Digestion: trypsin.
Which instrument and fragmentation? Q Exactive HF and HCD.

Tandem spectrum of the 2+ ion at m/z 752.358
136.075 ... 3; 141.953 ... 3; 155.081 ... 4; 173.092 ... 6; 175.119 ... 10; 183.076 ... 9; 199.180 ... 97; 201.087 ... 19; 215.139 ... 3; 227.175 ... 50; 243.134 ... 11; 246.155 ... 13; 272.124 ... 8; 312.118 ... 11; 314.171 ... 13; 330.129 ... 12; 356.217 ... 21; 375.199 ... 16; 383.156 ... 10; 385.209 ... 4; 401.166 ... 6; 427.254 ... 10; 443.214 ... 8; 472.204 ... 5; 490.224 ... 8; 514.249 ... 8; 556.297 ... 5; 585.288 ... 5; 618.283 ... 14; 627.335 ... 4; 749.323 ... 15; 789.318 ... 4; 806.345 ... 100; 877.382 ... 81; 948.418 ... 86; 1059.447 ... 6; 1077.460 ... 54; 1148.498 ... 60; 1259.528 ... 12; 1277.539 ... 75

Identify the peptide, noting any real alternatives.
LIEAEAAGMQDEAR 0.99

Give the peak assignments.
806.345 is y7, 199.180 is a2, 948.418 is y9, 877.382 is y8, 1277.539 is y12, 1148.498 is y11, 1077.460 is y10, 227.175 is b2, 356.217 is b3, 201.087 is internal-EA, 375.199 is y3, 749.323 is y6, 618.283 is y5, 246.155 is y2, 314.171 is internal-IEA, 330.129 is internal-EAE, 1259.528 is y12-H2O, 243.134 is internal-IE, 312.118 is internal-EAE-H2O, 175.119 is y1, 427.254 is b4, 183.076 is internal-EA-H2O, 443.214 is internal-IEAE, 272.124 is internal-AEA, 490.224 is y4, 1059.447 is y10-H2O, 173.092 is internal-EA-CO, 401.166 is internal-EAEA, 556.297 is b5, 627.335 is b6, 789.318 is y7-NH3, 215.139 is internal-IE-CO

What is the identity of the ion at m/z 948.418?
The ion at m/z 948.418 is y9, corresponding to the last 9 residues (AAGMQDEAR), charge 1+.

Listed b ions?
b2, b3, b4, b5 and b6.

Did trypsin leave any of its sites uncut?
None were missed.

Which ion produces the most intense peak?
m/z 806.345 is y7: the last 7 residues (GMQDEAR), charge 1+.